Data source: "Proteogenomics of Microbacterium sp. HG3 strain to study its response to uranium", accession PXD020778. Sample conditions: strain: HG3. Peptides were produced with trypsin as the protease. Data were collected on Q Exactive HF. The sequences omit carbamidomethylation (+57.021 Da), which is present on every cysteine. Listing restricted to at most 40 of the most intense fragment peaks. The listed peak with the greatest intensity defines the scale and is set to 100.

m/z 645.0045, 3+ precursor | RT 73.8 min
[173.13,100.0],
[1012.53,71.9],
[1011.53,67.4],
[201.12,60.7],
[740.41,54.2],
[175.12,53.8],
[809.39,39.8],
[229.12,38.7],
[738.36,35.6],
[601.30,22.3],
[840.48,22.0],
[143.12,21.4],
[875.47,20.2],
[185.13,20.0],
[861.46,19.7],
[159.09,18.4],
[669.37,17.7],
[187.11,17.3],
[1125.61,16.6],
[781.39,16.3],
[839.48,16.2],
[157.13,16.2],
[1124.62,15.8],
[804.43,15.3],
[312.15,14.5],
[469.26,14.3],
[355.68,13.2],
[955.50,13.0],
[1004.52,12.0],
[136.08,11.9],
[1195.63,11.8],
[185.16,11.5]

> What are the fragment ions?
157.13: AI-CO internal; 173.13: a2; 175.12: y1; 185.13: AI internal; 201.12: b2; 469.26: y3; 601.30: b5; 669.37: y5; 738.36: b6; 740.41: y6; 781.39: a7; 809.39: b7; 839.48: y7; 1011.53: y9; 1012.53: y9 isotope; 1124.62: y10

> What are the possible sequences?
SLREDHAIGDVATVFFR (confidence 99%)

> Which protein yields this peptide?
Sugar-binding transcriptional regulator (NMQ05_09695, A0ACD4B1F1, Microbacterium maritypicum), residues 241 to 257; number of other genes with the same peptide: 1.

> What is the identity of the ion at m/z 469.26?
Peak m/z 469.26 -> y3: the last 3 residues (FFR), charge 1+.

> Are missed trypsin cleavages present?
Yes; the enzyme missed 1, after R3.